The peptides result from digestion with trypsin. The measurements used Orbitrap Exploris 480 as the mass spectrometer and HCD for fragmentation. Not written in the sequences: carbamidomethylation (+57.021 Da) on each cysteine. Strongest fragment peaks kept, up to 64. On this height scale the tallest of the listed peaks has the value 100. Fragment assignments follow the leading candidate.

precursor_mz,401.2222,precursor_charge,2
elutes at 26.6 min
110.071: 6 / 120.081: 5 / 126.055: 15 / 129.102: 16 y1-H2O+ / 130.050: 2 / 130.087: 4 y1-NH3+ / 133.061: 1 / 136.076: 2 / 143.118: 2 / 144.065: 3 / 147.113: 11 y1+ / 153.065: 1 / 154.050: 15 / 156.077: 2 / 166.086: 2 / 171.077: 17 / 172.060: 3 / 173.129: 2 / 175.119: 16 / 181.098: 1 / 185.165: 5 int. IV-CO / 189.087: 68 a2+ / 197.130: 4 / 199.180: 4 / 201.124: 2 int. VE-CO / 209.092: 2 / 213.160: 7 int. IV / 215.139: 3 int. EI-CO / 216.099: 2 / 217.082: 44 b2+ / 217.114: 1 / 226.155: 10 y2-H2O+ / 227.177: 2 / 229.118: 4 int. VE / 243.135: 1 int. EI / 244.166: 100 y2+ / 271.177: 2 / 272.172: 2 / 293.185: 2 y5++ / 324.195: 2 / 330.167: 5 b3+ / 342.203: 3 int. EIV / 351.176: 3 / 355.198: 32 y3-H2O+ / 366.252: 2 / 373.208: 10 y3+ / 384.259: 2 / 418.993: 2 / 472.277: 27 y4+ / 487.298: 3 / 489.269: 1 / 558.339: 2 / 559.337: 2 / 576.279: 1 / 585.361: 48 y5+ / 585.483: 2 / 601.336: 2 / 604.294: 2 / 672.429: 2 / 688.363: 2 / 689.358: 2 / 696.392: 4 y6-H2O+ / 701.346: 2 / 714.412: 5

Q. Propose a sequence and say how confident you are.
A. SEIVEPK
Certainty: confident

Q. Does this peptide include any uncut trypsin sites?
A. Missed sites: 0.